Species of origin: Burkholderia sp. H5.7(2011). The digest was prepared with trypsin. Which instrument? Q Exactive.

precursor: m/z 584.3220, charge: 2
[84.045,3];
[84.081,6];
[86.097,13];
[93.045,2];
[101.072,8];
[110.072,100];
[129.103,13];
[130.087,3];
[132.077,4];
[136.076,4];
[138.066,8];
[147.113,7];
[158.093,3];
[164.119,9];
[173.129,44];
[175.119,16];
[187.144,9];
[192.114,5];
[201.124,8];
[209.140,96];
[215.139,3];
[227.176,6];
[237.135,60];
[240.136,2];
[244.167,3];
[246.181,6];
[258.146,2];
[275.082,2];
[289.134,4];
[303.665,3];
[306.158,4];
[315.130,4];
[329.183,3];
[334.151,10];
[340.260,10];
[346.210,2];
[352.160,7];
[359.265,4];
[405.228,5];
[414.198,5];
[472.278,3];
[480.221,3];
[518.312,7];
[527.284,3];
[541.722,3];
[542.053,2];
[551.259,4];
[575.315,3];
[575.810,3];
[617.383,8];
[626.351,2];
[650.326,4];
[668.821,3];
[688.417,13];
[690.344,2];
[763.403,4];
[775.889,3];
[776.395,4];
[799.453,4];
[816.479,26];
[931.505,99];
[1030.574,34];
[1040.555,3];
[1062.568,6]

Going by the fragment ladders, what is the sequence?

Since the precursor at m/z 584.3220 has charge 2+, its neutral mass is 1166.629 Da.

Start at 19.018 (water plus a proton) and follow the y series from the C-terminus:
y1 175.119: +156.101 = R
y2 306.158: +131.039 = M
y3 405.228: +99.070 = V
y4 518.312: +113.084 = L/I
y5 617.383: +99.071 = V
y6 688.417: +71.034 = A
y7 816.479: +128.062 = Q
y8 931.505: +115.026 = D
y9 1030.574: +99.069 = V
Between the last y ion and the whole peptide (MH+): 137.06 = H

Starting from a proton (1.007), the b series reads from the N-terminus:
b2 237.135: +236.128 = a gap that fits H + V (order open)
b3 352.160: +115.025 = D
b4 480.221: +128.061 = Q
b5 551.259: +71.038 = A
b6 650.326: +99.067 = V

With a calculated mass of 1166.623 Da, HVDQAVLVMR is the matched peptide. These steps cannot tell L from I.

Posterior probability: 0.99
Peak labels:
| m/z | ion |
|---|---|
| 175.12 | y1 |
| 306.16 | y2 |
| 405.23 | y3 |
| 518.31 | y4 |
| 617.38 | y5 |
| 688.42 | y6 |
| 816.48 | y7 |
| 931.51 | y8 |
| 1030.57 | y9 |
| 237.14 | b2 |
| 352.16 | b3 |
| 480.22 | b4 |
| 551.26 | b5 |
| 650.33 | b6 |
| 158.09 | y1-NH3 |
| 289.13 | y2-NH3 |
| 799.45 | y7-NH3 |
| 334.15 | b3-H2O |
| 209.14 | a2 |
| 575.32 | p-H2O²⁺ |
| 575.81 | p-NH3²⁺ |
| 315.13 | int. DQA |
| 414.20 | int. VDQA |
| 84.05 | Imm-Q-NH3 |
| 86.10 | Imm-L/I |
| 101.07 | Imm-Q |
| 110.07 | Imm-H |